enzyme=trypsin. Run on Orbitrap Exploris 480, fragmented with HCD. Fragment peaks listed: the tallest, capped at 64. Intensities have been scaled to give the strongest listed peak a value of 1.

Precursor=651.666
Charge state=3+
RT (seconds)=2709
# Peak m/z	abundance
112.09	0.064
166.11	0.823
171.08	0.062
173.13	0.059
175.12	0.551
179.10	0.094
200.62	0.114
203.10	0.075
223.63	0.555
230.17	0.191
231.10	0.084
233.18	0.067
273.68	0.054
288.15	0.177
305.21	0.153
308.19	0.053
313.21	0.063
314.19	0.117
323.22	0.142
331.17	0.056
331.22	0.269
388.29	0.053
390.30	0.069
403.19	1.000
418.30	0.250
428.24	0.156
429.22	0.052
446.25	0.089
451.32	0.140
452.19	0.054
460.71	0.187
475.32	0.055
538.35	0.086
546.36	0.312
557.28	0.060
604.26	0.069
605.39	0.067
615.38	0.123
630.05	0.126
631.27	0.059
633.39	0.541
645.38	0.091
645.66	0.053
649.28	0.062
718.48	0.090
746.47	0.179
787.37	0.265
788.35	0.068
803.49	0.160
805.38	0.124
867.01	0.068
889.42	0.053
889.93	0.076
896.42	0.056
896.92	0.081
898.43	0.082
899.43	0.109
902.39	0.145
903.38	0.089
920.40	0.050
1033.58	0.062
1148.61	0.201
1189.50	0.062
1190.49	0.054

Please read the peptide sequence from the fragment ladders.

The precursor's neutral mass is 1951.976 Da, given m/z 651.666 and charge 3+.

The y series goes from the C-terminus, and its starting value is water plus a proton (19.018):
y1 175.12: +156.10 = R
y2 331.22: +156.10 = R
y3 446.25: +115.03 = possibly D
y? 805.38: +359.13 = residues not identified by this step
y? 920.40: +115.02 = possibly D
Remaining mass between the last y ion and MH+: 1032.58 = residues not identified by this step

We read the b series from the N-terminus, starting from a proton (1.007):
b1 418.30: +417.29 = L/I with the terminal +304.21
b2 546.36: +128.06 = Q
b3 633.39: +87.03 = S
b4 746.47: +113.08 = L/I
b5 803.49: +57.02 = G
b7 1033.58: +230.09 = a mass that would fit E + T, or M + V
b8 1148.61: +115.03 = possibly D

Sequence with mass gaps: [TMTpro]-LQSLG{230.09}{115.03}{359.13}{115.03}RR. Leu and Ile weigh the same, so both are written L.

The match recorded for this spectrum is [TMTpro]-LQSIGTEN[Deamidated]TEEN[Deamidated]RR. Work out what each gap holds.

- TE: calculated 230.090, observed 230.09
- N[Deamidated]: calculated 115.027, observed 115.03
- TEE: calculated 359.133, observed 359.13
- N[Deamidated]: calculated 115.027, observed 115.03
Its calculated mass is 1951.977 Da, and the precursor gives 1951.976.

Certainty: almost certain
Peak labels: 112.09 (R-17 immonium), 166.11 (y(2)(2+)), 175.12 (y(1)), 203.10 (int TE-28), 223.63 (y(3)(2+)), 231.10 (int TE), 288.15 (y(4)(2+)), 305.21 (tag ion), 313.21 (y(2)-18), 314.19 (y(2)-17), 331.22 (y(2)), 390.30 (a(1)), 403.19 (y(6)(2+)), 418.30 (b(1)), 428.24 (y(3)-18), 429.22 (y(3)-17), 446.25 (y(3)), 452.19 (y(7)-17(2+)), 460.71 (y(7)(2+)), 546.36 (b(2)), 557.28 (y(4)-18), 604.26 (y(10)(2+)), 605.39 (a(3)), 615.38 (b(3)-18), 633.39 (b(3)), 645.66 (prec-18(3+)), 718.48 (a(4)), 746.47 (b(4)), 787.37 (y(6)-18), 788.35 (y(6)-17), 803.49 (b(5)), 805.38 (y(6)), 889.93 (b(13)(2+)), 902.39 (y(7)-18), 903.38 (y(7)-17), 920.40 (y(7)), 1033.58 (b(7)), 1148.61 (b(8)), 1189.50 (y(10)-18), 1190.49 (y(10)-17)